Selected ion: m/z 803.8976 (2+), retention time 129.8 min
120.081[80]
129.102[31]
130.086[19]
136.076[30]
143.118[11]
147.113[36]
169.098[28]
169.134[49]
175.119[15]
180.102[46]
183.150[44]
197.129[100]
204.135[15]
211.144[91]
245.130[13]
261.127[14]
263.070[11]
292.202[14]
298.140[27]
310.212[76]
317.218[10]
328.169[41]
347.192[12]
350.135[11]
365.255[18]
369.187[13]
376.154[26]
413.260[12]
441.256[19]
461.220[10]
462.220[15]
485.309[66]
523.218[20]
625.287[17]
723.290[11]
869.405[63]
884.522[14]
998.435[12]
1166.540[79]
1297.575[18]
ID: LPVMPAEPFYDAEK
Reliability: 0.99
Close rivals: none found
Modified residues: none
Calculated monoisotopic mass: 1605.7749 Da
Precursor mass error: +3.6 ppm
Source protein: Large ribosomal subunit protein uL16m (mrpl-16, Q22140)
Location: 44-57
Species: Caenorhabditis elegans
Precursor neutral mass: 1605.781 Da
Residues whose order the peaks leave open: L1-P2, P5-E7, P8-F9, A12-E13
Annotated peaks:
m/z 120.081: immonium F
m/z 129.102: y1-H2O
m/z 130.086: y1-NH3
m/z 136.076: immonium Y
m/z 147.113: y1
m/z 169.098: PA internal
m/z 169.134: PV-CO internal
m/z 183.150: a2
m/z 197.129: PV internal
m/z 211.144: b2
m/z 245.130: PF internal
m/z 292.202: b3-H2O
m/z 298.140: PAE internal
m/z 310.212: b3
m/z 328.169: PVM internal
m/z 347.192: y3
m/z 350.135: YDA internal
m/z 413.260: a4
m/z 441.256: b4
m/z 462.220: y4
m/z 523.218: PFYD internal
m/z 625.287: y5
m/z 869.405: y7
m/z 1166.540: y10
m/z 1297.575: y11

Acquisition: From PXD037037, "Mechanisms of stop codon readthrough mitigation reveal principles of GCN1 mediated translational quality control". The study covers Caenorhabditis elegans and Homo sapiens. Digestion protease: trypsin. Measured on Q Exactive HF (HCD).